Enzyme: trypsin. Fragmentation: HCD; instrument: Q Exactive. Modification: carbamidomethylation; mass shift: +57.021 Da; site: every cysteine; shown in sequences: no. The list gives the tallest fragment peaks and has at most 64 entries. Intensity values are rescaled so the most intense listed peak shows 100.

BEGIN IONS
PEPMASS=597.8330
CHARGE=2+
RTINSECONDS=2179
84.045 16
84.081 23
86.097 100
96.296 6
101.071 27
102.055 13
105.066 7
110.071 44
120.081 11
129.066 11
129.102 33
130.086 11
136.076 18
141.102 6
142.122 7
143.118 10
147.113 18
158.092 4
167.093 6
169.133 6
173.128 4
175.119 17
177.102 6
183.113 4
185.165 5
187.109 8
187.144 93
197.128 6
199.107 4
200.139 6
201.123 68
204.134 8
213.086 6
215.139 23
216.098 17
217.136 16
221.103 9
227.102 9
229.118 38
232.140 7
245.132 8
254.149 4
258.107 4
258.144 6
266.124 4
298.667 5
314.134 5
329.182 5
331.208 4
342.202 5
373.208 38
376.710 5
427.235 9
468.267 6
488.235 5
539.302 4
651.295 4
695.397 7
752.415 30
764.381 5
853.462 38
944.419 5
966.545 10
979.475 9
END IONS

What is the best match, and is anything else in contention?
DIITGVGAHVGR [99%]

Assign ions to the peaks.
175.119 y1
232.140 y2
331.208 y3
468.267 y4
539.302 y5
298.667 y6^2
695.397 y7
752.415 y8
376.710 y8^2
853.462 y9
427.235 y9^2
966.545 y10
229.118 b2
342.202 b3
158.092 y1-NH3
201.123 a2
101.071 int(GA-CO)
129.066 int(GA)
187.144 int(IT-CO)
197.128 int(IT-H2O)
215.139 int(IT)
258.144 int(TGV)
266.124 int(GAH)
86.097 immonium L/I
110.071 immonium H

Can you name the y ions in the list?
y1, y2, y3, y4, y5, y6, y7, y8, y9 and y10.